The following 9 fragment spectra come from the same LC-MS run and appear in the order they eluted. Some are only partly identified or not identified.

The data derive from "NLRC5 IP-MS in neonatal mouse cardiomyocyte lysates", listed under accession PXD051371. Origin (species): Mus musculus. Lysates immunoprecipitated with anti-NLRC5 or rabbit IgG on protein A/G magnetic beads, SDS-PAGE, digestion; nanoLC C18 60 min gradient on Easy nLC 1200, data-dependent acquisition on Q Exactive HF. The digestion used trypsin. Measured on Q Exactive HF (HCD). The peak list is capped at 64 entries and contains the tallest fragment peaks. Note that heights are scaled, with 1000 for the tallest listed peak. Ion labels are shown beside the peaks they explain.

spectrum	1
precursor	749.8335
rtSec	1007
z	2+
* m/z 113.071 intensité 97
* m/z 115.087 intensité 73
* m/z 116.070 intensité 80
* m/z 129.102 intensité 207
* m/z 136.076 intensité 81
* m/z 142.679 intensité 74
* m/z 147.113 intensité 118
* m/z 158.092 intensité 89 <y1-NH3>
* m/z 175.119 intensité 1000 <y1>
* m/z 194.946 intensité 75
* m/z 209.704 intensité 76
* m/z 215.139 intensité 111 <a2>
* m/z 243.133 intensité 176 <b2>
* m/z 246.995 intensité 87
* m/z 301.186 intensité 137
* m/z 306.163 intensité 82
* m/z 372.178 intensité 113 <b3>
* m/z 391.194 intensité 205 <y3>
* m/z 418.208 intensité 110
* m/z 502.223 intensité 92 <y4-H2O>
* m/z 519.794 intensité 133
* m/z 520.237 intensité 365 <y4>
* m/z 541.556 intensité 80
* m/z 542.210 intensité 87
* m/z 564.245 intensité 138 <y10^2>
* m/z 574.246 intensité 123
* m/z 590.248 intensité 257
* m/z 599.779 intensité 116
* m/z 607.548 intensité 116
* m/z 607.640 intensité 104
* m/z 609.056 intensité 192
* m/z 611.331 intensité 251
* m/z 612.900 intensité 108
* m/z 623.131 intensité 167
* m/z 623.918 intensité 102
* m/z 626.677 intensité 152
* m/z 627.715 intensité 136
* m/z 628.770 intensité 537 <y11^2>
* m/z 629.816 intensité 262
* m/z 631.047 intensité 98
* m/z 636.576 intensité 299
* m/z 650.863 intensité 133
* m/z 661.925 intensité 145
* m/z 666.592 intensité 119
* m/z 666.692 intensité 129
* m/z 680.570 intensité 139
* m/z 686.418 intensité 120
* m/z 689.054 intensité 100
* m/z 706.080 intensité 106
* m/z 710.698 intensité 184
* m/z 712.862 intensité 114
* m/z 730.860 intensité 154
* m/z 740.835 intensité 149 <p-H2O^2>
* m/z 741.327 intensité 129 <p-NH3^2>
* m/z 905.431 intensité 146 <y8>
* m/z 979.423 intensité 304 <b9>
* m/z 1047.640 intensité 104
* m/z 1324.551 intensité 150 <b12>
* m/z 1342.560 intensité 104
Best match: LEEAEKAADESER with a sodium ion in place of a proton (+21.982 Da) (unlocalised) (90%)
Precursor neutral mass: 1497.652 Da

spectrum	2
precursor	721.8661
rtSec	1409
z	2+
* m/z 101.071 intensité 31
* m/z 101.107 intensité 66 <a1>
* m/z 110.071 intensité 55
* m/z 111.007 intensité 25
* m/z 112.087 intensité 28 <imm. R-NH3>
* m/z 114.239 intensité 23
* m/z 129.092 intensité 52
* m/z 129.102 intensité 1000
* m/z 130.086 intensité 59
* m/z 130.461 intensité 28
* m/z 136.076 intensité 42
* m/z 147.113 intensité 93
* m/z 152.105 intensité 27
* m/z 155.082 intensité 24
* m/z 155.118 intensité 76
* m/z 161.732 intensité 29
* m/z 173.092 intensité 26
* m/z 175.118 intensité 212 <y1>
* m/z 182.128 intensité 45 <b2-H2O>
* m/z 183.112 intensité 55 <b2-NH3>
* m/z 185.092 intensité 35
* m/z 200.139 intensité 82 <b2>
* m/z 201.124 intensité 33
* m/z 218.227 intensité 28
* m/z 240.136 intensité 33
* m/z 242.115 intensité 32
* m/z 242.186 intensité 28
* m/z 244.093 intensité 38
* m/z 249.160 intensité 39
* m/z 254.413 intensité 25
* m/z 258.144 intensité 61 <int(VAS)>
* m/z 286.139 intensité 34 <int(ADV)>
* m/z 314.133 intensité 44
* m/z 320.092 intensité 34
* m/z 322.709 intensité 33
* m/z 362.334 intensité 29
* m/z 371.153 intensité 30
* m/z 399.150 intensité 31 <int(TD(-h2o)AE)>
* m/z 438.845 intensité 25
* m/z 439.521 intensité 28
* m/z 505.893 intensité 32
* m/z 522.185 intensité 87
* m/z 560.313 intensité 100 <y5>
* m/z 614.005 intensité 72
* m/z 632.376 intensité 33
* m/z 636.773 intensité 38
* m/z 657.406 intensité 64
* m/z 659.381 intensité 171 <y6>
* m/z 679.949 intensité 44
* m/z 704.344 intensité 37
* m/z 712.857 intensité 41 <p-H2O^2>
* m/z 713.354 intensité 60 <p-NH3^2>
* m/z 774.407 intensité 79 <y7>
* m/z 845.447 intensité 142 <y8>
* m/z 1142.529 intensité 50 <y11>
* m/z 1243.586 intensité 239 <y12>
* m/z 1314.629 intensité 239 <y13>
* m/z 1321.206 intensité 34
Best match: KATD(-h2o)AEADVASLNR (70%); alternatively KATDAE(-h2o)ADVASLNR (15%); alternatively none of these (15%)
The peaks do not settle the modification site.
Precursor neutral mass: 1441.718 Da

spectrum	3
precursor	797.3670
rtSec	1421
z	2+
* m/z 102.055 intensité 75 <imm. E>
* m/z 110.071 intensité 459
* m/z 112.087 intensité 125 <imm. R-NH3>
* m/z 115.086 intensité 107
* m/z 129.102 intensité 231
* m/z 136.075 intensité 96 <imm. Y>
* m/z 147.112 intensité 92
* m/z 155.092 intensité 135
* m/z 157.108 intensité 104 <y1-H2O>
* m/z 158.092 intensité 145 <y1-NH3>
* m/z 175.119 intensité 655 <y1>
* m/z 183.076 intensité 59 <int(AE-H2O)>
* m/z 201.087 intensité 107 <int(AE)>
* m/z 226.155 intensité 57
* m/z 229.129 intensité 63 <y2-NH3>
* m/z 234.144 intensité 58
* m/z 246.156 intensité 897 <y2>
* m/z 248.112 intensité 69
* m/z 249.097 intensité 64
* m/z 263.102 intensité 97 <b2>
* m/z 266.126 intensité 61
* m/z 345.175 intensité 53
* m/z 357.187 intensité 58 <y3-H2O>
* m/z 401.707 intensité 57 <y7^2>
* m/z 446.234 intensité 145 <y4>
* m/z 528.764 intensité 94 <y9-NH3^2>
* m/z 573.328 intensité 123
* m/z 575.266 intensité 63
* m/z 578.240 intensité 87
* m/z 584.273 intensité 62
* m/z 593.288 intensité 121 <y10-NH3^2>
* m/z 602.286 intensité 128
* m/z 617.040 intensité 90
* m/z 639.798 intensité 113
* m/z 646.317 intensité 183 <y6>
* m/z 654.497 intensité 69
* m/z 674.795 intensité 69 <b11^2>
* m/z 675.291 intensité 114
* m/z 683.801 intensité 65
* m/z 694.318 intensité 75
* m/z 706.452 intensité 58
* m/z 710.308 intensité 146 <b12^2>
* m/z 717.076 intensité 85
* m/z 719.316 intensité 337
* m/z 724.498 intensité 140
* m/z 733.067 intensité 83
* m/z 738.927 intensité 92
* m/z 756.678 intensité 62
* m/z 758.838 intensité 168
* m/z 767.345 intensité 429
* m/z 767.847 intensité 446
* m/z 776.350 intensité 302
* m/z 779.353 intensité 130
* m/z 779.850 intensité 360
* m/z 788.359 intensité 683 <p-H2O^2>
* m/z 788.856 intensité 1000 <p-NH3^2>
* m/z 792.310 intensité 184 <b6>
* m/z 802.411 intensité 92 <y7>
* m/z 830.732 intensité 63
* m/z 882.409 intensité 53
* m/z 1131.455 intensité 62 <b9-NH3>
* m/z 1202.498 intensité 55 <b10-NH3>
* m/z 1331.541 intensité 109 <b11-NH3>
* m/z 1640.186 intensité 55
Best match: (fo)-YAEERDRAEAEAR (85%); alternatively none of these (15%)
Mass error: +1.0 ppm
Bond coverage: 6 of 12
Precursor neutral mass: 1592.719 Da

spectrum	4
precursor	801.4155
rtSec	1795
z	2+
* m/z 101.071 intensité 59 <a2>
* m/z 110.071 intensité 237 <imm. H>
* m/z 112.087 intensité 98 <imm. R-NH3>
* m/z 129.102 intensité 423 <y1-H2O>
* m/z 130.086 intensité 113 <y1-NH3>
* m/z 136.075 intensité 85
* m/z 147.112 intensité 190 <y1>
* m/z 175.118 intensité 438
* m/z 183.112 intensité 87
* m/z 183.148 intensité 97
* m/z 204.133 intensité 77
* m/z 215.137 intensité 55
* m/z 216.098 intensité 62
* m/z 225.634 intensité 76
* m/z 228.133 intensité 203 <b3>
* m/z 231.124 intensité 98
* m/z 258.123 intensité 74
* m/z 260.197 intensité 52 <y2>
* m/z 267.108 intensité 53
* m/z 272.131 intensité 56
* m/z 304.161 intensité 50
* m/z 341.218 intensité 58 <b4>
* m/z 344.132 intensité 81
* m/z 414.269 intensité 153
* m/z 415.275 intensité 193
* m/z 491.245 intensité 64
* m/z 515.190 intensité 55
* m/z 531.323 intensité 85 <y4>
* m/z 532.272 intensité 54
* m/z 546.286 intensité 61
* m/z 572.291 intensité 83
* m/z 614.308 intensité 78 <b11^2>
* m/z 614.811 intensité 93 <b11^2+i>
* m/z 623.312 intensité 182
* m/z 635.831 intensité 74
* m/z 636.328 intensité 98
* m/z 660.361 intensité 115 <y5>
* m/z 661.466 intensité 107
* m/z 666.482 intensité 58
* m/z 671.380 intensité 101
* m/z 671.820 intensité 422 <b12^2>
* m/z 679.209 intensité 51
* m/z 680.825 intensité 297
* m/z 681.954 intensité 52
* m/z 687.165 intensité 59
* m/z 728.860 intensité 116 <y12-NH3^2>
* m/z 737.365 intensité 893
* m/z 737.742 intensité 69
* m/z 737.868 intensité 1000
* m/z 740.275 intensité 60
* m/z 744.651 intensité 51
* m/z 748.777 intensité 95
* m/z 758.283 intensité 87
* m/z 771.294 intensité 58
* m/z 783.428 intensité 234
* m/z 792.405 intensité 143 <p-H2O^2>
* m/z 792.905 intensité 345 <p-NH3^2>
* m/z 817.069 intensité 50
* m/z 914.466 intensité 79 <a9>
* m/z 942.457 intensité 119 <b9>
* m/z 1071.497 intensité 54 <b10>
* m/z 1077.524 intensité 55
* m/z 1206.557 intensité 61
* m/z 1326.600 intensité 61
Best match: AGVLAHLEEERDLK + a sodium ion in place of a proton (+21.982 Da) (site open) (90%)
Precursor neutral mass: 1600.816 Da

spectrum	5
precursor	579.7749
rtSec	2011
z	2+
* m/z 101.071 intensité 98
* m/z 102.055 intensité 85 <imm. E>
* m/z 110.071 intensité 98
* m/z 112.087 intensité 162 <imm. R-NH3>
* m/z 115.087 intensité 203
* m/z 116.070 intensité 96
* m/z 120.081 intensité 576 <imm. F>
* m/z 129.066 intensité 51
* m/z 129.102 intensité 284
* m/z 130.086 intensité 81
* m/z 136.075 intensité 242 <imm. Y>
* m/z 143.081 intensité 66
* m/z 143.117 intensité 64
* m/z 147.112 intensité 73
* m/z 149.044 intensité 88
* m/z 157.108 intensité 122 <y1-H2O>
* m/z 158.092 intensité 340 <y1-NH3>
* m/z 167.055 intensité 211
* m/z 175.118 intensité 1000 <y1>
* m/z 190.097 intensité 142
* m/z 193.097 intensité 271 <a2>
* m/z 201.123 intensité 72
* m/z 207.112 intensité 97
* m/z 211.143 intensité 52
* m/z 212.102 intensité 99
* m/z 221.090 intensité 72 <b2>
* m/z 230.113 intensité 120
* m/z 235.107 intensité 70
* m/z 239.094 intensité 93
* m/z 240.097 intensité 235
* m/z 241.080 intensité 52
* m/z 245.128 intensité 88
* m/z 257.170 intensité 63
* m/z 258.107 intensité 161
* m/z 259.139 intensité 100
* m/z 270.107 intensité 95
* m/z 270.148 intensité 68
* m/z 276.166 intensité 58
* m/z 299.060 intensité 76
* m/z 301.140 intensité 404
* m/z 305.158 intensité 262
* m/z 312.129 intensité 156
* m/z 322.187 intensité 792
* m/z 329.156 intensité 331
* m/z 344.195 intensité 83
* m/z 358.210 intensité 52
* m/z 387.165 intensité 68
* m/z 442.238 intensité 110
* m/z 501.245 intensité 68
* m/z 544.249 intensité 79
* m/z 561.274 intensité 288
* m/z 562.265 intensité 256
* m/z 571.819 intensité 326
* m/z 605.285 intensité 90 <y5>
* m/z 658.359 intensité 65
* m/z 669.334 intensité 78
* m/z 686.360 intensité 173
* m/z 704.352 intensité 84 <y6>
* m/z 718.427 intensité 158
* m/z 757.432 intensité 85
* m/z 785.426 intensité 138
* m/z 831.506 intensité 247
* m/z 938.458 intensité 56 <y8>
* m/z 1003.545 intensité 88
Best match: GYSFVT(fo)TAER (20%); alternatively GYSFVTT(fo)AER (20%); alternatively none of these (60%)
The peaks do not settle the modification site.
Precursor neutral mass: 1157.535 Da

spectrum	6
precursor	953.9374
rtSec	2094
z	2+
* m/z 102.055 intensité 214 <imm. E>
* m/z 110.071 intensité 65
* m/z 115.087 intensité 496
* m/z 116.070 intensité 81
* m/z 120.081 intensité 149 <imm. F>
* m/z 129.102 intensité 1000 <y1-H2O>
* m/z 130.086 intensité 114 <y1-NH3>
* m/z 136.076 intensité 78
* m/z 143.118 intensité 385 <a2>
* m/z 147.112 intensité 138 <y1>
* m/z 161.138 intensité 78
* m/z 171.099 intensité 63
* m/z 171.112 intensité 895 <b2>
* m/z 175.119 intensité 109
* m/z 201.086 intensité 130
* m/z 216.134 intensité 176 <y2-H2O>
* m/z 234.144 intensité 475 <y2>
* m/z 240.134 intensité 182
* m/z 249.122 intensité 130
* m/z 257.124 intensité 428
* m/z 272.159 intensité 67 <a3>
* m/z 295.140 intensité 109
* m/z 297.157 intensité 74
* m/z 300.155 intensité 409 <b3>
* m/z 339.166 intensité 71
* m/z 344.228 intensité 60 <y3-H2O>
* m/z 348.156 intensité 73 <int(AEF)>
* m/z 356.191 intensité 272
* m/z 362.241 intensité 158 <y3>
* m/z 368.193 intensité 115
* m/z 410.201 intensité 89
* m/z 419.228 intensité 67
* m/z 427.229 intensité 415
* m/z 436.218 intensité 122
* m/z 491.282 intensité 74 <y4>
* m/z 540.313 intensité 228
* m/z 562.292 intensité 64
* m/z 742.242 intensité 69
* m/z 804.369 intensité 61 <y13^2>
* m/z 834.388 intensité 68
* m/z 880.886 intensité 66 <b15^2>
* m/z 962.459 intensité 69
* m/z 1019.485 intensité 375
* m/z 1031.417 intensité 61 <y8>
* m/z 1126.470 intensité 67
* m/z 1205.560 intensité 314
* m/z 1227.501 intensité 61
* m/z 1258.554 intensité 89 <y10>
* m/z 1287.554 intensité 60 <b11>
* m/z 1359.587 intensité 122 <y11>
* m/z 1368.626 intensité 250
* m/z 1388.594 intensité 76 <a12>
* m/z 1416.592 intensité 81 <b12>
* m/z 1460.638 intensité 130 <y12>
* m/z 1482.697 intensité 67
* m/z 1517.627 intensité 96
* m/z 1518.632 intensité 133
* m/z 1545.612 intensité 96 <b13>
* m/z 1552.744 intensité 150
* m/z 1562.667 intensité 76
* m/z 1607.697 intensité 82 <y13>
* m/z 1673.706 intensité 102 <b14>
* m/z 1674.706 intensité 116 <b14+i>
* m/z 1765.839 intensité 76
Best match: VAEFTTNLMEEEEKSK with a sodium ion in place of a proton (+21.982 Da); the site is not settled (90%)
Precursor neutral mass: 1905.860 Da

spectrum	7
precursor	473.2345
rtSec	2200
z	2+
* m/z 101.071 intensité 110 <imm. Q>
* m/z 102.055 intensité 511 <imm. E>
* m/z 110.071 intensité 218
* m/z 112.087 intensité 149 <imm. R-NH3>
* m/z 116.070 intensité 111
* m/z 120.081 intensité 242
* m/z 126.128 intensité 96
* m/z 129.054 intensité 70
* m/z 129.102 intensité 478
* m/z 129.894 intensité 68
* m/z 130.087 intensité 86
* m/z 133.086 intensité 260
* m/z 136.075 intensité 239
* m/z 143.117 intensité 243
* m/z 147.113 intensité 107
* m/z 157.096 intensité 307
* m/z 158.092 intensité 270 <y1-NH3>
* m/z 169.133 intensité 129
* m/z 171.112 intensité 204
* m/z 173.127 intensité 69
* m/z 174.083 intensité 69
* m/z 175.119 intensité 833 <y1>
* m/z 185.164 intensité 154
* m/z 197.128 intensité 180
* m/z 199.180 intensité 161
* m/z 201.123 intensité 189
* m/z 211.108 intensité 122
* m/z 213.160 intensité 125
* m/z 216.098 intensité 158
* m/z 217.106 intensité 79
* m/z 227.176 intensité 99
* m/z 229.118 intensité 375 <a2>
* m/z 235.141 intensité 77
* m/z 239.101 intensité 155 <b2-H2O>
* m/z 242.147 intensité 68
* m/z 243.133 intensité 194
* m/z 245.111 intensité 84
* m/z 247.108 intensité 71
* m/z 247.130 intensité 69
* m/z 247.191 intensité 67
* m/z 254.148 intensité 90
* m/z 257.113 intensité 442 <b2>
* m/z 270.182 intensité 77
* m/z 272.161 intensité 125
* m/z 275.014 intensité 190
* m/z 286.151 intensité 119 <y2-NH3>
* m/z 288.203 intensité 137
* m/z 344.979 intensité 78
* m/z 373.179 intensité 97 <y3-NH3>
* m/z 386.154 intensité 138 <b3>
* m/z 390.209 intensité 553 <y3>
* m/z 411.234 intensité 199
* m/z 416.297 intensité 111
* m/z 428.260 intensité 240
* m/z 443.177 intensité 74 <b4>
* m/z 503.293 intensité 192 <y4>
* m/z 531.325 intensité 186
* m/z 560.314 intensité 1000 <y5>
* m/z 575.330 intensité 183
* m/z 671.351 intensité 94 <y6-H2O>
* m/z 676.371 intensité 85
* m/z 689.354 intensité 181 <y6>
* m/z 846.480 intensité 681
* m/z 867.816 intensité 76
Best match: (fo)-DLEGLSQR (85%); alternatively none of these (15%)
Mass error: -2.0 ppm
Bond coverage: 5 of 7
Precursor neutral mass: 944.454 Da

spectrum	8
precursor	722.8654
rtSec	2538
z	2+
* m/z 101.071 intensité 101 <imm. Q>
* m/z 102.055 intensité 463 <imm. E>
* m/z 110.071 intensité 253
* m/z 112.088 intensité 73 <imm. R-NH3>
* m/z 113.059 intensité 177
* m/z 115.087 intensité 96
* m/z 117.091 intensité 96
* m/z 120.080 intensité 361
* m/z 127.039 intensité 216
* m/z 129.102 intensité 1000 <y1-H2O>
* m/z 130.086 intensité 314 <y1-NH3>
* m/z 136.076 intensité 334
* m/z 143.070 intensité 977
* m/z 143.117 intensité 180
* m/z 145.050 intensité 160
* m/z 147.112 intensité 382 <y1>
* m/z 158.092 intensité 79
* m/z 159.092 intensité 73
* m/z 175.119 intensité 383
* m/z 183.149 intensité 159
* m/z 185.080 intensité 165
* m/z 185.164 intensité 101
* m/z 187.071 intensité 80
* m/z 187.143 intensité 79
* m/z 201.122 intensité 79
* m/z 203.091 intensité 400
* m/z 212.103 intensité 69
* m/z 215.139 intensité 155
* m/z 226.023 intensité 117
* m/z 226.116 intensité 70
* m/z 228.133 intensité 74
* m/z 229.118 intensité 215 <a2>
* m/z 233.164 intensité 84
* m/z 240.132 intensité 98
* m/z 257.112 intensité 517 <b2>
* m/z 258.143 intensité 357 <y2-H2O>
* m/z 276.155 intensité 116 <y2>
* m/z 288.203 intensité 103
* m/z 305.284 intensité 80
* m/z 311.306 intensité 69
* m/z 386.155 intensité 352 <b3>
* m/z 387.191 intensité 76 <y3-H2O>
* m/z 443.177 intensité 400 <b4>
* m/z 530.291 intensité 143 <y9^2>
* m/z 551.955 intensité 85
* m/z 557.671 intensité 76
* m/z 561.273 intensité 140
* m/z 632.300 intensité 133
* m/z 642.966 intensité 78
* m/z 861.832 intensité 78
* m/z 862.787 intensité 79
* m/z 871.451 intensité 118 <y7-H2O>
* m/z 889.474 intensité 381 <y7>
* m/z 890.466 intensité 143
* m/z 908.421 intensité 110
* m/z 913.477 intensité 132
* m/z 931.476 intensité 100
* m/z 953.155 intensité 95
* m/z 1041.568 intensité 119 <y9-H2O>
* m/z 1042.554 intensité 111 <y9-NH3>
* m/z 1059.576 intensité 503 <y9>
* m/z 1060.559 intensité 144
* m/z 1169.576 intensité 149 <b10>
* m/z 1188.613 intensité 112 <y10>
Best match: (fo)-DLEGLSQRLEEK (90%)
Mass error: -3.0 ppm
Bond coverage: 6 of 11
Precursor neutral mass: 1443.716 Da

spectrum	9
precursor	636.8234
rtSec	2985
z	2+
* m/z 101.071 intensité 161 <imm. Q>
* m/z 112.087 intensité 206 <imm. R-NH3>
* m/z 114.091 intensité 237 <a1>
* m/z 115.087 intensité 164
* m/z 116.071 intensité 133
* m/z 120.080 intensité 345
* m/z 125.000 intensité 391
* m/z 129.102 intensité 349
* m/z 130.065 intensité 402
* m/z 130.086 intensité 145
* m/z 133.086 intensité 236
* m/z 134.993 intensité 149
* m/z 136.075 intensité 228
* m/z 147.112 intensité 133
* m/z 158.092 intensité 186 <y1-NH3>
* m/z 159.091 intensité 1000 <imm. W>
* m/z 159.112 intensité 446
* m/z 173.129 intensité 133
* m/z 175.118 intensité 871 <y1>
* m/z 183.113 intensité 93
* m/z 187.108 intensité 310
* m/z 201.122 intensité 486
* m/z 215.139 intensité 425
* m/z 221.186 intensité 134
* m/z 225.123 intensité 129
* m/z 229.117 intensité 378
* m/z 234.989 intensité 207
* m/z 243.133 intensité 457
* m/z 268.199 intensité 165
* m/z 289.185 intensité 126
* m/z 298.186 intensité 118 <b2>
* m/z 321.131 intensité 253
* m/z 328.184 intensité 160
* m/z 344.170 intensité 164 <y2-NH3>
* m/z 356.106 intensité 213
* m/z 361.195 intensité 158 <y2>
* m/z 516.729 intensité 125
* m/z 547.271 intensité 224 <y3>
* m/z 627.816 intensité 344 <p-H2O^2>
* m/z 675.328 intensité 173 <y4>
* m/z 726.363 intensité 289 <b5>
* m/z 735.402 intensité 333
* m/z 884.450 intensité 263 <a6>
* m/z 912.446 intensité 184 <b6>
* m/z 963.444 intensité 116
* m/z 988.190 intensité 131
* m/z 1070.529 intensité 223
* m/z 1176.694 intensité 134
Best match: (fo)-LRNWQWWR (75%); alternatively none of these (25%)
Precursor neutral mass: 1271.632 Da